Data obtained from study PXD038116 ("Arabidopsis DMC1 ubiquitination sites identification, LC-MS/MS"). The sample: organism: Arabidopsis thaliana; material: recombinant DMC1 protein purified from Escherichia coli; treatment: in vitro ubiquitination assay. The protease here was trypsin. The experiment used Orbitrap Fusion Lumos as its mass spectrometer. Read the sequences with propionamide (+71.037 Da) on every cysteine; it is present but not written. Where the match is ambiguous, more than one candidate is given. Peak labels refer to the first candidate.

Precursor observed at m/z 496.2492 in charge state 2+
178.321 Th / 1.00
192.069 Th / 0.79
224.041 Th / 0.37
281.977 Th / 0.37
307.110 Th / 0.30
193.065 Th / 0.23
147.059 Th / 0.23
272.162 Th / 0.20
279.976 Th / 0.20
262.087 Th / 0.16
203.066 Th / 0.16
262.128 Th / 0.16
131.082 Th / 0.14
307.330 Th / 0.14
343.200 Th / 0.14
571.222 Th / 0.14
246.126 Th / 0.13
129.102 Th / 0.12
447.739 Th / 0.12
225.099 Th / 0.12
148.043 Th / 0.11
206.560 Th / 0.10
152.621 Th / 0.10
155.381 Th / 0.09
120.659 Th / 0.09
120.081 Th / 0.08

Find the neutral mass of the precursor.
990.484 Da. Working: subtract the proton mass 1.00728 from the m/z, then multiply by 2.

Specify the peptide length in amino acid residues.
It has 9 residues.

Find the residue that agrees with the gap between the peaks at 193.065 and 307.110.
With a residue mass of 114.043, asparagine (N) matches the gap of 114.045.

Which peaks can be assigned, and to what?
ion	m/z
a2	131.082
y1	193.065
b3	272.162
y2	307.110
b4	343.200

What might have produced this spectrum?
SALAQTINC (0.99)

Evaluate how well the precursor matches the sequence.
The calculated value is m/z 496.2475, and the resulting error is +3.4 ppm.

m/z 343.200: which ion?
The ion b4 accounts for m/z 343.200: the first 4 residues (SALA), charge 1+.

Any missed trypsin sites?
There are none.